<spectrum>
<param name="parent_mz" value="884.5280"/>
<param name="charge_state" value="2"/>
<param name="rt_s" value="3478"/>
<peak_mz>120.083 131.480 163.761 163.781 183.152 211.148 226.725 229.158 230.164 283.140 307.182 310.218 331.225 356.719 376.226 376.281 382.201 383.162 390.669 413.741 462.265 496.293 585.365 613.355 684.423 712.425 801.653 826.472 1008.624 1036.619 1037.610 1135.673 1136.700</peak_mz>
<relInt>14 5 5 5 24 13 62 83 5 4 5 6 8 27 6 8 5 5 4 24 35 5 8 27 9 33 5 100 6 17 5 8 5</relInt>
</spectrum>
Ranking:
1) (tmt)-TPNAVNPLVLGSFPL (secure)
Modifications: a TMT 6/10/11-plex tag on the N-terminus
Molecular formula: C80[13C]4H135N18[15N]O22
Monoisotopic mass: 1767.0134 Da
Error: +15.9 ppm
Share of listed intensity explained: 61%
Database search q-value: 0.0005
Precursor neutral mass: 1767.041 Da
Specificity: one end was not made by the enzyme
Fragment ions: 120.083 = Imm-F | 211.148 = y(2)-H2O | 229.158 = y(2) | 230.164 = y(2) iso1 | 283.140 = internal PNA | 310.218 = internal PLV | 331.225 = b(1) | 376.226 = y(3) | 585.365 = a(4) | 613.355 = b(4) | 684.423 = a(5) | 712.425 = b(5) | 826.472 = b(6) | 1008.624 = a(8) | 1036.619 = b(8) | 1037.610 = b(8) iso1 | 1135.673 = b(9)

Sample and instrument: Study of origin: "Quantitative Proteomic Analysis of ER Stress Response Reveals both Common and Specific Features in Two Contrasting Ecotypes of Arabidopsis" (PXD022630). The specimen is from Arabidopsis thaliana. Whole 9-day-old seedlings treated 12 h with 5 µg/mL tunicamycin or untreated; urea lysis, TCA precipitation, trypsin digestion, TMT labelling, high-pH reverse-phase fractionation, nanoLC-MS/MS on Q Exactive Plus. The sample: material: whole seedlings. Protease used: trypsin. Frag. method: HCD.